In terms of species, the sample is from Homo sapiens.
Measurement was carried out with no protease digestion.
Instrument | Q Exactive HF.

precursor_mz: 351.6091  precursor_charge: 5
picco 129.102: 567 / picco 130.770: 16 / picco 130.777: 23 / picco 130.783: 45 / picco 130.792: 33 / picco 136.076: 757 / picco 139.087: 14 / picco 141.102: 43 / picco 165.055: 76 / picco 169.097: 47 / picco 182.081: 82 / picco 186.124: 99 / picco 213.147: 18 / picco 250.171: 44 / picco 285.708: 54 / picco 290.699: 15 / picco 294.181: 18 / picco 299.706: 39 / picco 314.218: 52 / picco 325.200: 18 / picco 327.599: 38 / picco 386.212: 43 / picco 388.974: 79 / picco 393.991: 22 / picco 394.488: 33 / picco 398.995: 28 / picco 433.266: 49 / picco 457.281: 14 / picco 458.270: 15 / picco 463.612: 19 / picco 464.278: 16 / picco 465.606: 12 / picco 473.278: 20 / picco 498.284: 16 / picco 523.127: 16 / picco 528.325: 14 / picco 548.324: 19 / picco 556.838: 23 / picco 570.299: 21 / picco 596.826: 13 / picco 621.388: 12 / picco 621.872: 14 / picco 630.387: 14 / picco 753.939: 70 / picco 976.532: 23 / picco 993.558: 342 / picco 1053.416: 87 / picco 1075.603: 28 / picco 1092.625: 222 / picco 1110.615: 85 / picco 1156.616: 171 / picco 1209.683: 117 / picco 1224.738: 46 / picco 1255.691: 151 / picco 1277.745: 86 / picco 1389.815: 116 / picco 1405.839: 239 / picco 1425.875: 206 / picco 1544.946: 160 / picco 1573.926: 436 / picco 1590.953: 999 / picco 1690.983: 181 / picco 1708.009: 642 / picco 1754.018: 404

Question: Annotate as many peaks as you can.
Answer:
* 136.076 = imm. Y
* 169.097 = b2-17
* 182.081 = y1
* 186.124 = b2
* 250.171 = b5(2+)
* 290.699 = b6-18(2+)
* 299.706 = b6(2+)
* 314.218 = b3
* 386.212 = y9(3+)
* 433.266 = b12(3+)
* 570.299 = y9-17(2+)
* 1156.616 = y9
* 1255.691 = y10
* 1425.875 = b13
* 1754.018 = precursor

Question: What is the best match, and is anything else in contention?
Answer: GKKGKVGKSRRDKFY
ID confidence: very strong

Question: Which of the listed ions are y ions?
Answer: y1, y9 and y10.

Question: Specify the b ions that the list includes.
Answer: b2, b3, b5, b6, b12 and b13.

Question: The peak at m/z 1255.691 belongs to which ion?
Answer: It is y10 at m/z 1255.691: the last 10 residues (VGKSRRDKFY), charge 1+.

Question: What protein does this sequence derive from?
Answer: pre-rRNA 2'-O-ribose RNA methyltransferase FTSJ3 (FTSJ3, Q8IY81), residues 2 to 16.